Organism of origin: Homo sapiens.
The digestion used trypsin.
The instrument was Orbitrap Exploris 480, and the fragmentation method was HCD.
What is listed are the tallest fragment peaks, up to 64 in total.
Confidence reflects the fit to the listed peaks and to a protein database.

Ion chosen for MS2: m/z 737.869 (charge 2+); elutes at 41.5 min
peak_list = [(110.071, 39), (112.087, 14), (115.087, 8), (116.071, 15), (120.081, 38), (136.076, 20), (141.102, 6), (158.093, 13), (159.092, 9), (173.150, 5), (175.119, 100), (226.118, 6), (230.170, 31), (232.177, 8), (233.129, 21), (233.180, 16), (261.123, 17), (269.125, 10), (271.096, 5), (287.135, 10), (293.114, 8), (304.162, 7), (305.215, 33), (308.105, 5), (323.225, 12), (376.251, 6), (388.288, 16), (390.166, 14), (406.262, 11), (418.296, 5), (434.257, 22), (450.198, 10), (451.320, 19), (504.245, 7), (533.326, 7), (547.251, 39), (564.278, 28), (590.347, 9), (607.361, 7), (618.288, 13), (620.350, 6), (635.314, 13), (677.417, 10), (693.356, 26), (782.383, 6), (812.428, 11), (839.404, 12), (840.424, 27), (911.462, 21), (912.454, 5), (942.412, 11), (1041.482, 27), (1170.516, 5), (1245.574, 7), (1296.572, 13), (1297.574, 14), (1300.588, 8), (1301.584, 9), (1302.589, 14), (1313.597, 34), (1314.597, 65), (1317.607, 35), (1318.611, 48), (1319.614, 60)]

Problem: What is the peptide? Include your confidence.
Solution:
1. [TMTpro]-EVCGFAPYER (confidence 0.99)

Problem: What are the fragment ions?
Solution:
y1	175.12
y2	304.16
y4	564.28
y5	635.31
y6	782.38
y7	839.40
y8	942.41
y9	1041.48
b1	434.26
b2	533.33
b4	693.36
b5	840.42
b6	911.46
y1-NH3	158.09
y2-NH3	287.14
y3-NH3	450.20
y4-NH3	547.25
y5-NH3	618.29
a1	406.26
a5	812.43
internal CGF	308.11
internal PYE	390.17
imm R-NH3	112.09
imm F	120.08
imm Y	136.08
intact tag	305.22

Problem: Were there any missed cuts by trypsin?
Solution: There are none.

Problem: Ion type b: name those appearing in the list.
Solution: b1, b2, b4, b5 and b6.

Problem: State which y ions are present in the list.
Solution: y1, y2, y4, y5, y6, y7, y8 and y9.